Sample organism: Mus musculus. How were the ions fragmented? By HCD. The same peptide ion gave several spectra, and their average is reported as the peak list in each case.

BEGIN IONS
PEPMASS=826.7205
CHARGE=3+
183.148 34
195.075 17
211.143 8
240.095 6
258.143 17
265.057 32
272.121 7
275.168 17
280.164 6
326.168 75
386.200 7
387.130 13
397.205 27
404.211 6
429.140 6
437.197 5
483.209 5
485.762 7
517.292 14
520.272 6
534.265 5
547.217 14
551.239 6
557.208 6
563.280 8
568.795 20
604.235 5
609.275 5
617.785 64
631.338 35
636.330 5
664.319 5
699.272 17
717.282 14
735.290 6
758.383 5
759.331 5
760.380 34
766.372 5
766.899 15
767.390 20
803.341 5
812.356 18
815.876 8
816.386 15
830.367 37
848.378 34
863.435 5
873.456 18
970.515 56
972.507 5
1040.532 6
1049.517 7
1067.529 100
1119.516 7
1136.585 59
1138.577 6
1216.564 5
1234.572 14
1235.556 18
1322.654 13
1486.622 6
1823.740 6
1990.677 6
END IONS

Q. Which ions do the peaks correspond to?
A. 275.168 y2 +QK | 404.211 y3 +E | 517.292 y4 +L | 631.338 y5 +N | 760.380 y6 +E | 873.456 y7 +L | 970.515 y8 +P | 485.762 y8^2+ | 1234.572 y10 +PS[Phospho] | 617.785 y10^2+ | 815.876 y14^2+ | 272.121 b3 +AAE | 547.217 b5 +QM[Oxidation] | 735.290 b7 +ST | 848.378 b8 +L | 258.143 y2-17 | 386.200 y3-18 | 1119.516 y9-18 | 520.272 y9-98^2+ | 1136.585 y10-98 | 1216.564 y10-18 | 568.795 y10-98^2+ | 609.275 y10-17^2+ | 1322.654 y12-98 | 766.899 y14-98^2+ | 863.435 y15-18^2+ | 717.282 b7-18 | 830.367 b8-18 | 183.148 internal LP-28 | 211.143 internal LP | 265.057 internal PS[Phospho] | 326.168 internal PID | 397.205 internal PIDA | 604.235 internal PS[Phospho]PLE | 767.390 y14-98^2+ 13C | 816.386 y14^2+ 13C | 1235.556 y10 13C

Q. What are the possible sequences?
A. AAEQM[Oxidation]STLPIDAPS[Phospho]PLENLEQK
Confidence in the match: very high, 99%

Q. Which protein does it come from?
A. Microtubule-associated protein 4 (Map4, P27546), residues 604 to 625.

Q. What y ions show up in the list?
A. y2, y3, y4, y5, y6, y7, y8, y10 and y14.